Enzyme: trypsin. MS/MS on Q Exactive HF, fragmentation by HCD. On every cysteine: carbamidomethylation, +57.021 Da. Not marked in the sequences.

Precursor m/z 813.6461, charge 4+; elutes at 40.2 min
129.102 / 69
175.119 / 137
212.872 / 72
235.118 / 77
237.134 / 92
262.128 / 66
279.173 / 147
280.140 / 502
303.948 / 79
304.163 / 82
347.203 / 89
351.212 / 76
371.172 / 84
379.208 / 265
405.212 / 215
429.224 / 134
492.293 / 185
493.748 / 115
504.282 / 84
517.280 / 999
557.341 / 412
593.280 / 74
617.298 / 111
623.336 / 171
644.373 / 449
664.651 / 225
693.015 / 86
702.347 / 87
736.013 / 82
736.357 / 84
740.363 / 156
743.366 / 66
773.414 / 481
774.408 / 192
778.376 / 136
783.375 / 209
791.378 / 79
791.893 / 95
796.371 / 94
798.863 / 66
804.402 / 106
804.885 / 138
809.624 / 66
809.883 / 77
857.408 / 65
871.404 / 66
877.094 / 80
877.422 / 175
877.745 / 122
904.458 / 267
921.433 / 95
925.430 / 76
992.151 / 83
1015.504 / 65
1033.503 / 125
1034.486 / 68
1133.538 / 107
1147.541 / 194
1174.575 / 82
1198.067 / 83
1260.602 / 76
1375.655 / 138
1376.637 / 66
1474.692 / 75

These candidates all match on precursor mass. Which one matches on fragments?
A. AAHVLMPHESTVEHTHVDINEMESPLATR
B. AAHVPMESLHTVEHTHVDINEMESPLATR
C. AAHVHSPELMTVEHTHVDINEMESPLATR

Selected: A, AAHVLMPHESTVEHTHVDINEMESPLATR. b and y ion matches: 26 for A, 23 for B and 22 for C.

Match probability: 0.99
Fragment matches: {"175.119": "y(1)", "235.118": "int(PH)", "237.134": "int(HV)", "262.128": "b(3)-H2O", "279.173": "y(5)²⁺", "280.140": "b(3)", "347.203": "y(3)", "351.212": "a(4)", "379.208": "b(4)", "429.224": "b(8)²⁺", "492.293": "b(5)", "493.748": "b(9)²⁺", "557.341": "y(5)", "593.280": "b(16)³⁺", "617.298": "y(16)³⁺", "623.336": "b(6)", "644.373": "y(6)", "664.651": "b(18)³⁺", "702.347": "b(19)³⁺", "740.363": "b(20)³⁺", "773.414": "y(7)", "783.375": "b(21)³⁺", "877.094": "y(23)³⁺", "877.422": "y(23)³⁺+i", "904.458": "y(8)", "1033.503": "y(9)", "1133.538": "y(20)²⁺", "1147.541": "y(10)", "1174.575": "b(11)", "1198.067": "y(21)²⁺", "1375.655": "y(12)"}